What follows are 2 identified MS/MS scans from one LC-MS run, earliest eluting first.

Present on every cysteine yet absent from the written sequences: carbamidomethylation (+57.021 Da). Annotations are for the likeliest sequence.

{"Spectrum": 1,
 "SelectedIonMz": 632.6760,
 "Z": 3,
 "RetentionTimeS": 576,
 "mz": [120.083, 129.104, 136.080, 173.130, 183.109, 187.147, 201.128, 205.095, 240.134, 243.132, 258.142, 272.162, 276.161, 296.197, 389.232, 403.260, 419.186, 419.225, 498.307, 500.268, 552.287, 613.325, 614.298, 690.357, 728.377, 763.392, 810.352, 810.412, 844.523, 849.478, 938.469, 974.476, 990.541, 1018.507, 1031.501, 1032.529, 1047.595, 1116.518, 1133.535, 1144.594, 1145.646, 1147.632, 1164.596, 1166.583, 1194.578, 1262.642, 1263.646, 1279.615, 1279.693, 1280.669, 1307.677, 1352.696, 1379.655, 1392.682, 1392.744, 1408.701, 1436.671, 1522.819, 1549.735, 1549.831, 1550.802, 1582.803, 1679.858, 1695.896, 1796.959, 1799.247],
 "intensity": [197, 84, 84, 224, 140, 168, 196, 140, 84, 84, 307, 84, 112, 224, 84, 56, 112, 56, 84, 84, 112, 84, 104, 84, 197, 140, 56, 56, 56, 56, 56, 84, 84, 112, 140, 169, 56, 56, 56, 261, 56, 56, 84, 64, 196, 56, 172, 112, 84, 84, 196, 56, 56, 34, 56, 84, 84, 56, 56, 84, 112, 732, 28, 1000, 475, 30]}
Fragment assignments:
y14 1695.896
y13 1582.803
y15 1796.959
y2-H2O 258.142
a2 173.130
b3-H2O 296.197
immonium F 120.083
b2-H2O 183.109
y12²⁺ 763.392
y2 276.161
internal IE 243.132
internal TLG 272.162
y3 389.232
internal DLLR 498.307
y7 938.469
y10-NH3 1262.642
Likeliest peptide: VTLGFVDLLRDDYIEK
P(correct): 85%
Intensity explained: 46%
Neutral mass: 1895.006 Da
Specificity: one end was not made by the enzyme
Order not fixed by the main ion series: F5-L9, R10-Y13, E15-K16

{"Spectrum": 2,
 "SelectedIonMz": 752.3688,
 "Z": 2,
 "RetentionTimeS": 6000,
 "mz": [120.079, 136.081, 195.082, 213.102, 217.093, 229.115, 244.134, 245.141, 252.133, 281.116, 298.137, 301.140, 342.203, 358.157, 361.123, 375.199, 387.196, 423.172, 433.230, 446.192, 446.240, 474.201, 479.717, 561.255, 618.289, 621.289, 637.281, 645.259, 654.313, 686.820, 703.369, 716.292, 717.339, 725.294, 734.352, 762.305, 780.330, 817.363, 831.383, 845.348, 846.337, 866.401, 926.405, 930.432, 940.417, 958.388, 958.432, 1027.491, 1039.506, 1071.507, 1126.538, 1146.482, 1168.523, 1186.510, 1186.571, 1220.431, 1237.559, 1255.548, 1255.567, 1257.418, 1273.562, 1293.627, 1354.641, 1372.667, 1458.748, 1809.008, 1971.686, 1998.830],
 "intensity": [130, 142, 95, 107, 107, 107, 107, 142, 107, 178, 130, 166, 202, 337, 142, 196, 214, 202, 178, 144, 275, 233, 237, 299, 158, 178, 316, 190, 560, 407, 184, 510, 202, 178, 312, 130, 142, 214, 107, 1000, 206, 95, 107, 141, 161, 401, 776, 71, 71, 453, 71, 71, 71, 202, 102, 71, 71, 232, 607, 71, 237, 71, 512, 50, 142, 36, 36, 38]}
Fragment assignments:
b8 845.348
b9 958.432
b12-H2O 1255.567
b13-H2O 1354.641
b7 716.292
b10 1071.507
b13²⁺ 686.820
b3 358.157
b12²⁺ 637.281
b9²⁺ 479.717
b12 1273.562
internal LID 342.203
b8²⁺ 423.172
b6 645.259
y4 433.230
b9-H2O 940.417
a9 930.432
b11-H2O 1168.523
Likeliest peptide: GHYTEGAELIDSVL
P(correct): 99%
Intensity explained: 46%
Neutral mass: 1502.723 Da
Specificity: one end was not made by the enzyme
Order not fixed by the main ion series: G1-Y3, T4-G6, D11-S12

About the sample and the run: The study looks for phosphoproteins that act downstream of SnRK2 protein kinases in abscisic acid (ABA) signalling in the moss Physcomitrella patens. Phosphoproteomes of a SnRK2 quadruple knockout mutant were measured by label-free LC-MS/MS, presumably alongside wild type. The sample: organism: Physcomitrella patens. The proteins were cleaved with trypsin. Spectra from TripleTOF 5600.